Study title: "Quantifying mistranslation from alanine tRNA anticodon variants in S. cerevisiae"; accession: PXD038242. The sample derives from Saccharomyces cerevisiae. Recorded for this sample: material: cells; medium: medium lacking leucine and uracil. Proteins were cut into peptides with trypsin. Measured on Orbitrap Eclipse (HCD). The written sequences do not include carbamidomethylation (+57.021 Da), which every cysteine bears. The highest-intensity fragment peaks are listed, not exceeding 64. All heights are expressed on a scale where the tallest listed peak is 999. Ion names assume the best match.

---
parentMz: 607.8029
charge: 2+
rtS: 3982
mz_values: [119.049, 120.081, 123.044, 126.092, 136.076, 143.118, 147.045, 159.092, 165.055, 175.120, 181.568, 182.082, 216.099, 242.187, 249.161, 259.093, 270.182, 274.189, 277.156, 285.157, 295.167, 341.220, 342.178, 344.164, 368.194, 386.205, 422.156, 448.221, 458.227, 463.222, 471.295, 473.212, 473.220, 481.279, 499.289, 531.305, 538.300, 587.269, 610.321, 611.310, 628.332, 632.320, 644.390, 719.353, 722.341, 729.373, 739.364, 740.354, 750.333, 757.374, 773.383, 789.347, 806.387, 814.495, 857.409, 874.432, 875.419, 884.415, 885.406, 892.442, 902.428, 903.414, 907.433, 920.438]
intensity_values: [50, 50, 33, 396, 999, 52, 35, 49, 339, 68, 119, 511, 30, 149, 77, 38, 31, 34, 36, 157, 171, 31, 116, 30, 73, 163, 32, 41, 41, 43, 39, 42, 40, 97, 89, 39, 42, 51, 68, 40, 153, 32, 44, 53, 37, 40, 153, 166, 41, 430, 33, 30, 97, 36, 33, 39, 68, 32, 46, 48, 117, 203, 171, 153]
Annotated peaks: y1 = 182.082 | y2 = 295.167 | y3 = 458.227 | y4 = 587.269 | b2 = 285.157 | b3 = 386.205 | b4 = 499.289 | b5 = 628.332 | b6 = 757.374 | b7 = 920.438 | y2-18 = 277.156 | b3-18 = 368.194 | b4-18 = 481.279 | b5-18 = 610.321 | b5-17 = 611.310 | b6-18 = 739.364 | b6-17 = 740.354 | b7-18 = 902.428 | b7-17 = 903.414 | a1 = 143.118 | a4 = 471.295 | a7 = 892.442 | int(NT) = 216.099 | int(EE) = 259.093 | int(EEY) = 422.156 | Imm-K(ac)-17 = 126.092 | Imm-Y = 136.076
First choice: K(ac)NTLEEYIY [high, 98%]
Formula: C56H83N11O19 | Intensity explained: 66% | Source protein: Heat shock protein homolog SSE1 (SSE1, P32589) | Species: Saccharomyces cerevisiae